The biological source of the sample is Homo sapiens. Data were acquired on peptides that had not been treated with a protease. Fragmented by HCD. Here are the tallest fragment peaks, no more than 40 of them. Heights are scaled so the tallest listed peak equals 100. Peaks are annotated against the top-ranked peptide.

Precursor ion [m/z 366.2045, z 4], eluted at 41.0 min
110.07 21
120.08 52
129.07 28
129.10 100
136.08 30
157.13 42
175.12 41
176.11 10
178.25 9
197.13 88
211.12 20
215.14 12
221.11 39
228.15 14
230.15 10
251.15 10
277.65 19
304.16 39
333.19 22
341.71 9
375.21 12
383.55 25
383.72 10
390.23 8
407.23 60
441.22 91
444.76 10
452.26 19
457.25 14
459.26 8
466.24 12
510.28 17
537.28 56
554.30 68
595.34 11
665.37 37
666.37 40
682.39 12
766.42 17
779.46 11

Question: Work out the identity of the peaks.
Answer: 175.12 [y1], 304.16 [y2], 441.22 [y3], 221.11 [y3++], 554.30 [y4], 277.65 [y4++], 682.39 [y5], 341.71 [y5++], 383.55 [y8+++], 407.23 [y9+++], 537.28 [y4-NH3], 665.37 [y5-NH3], 333.19 [y5-NH3++], 452.26 [b4-H2O], 215.14 [a2], 228.15 [internal-AR], 251.15 [internal-LH], 375.21 [internal-ARF], 595.34 [internal-RFYK], 110.07 [imm(H)], 120.08 [imm(F)], 136.08 [imm(Y)]

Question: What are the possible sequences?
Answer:
1. EIARFYKLHER, secure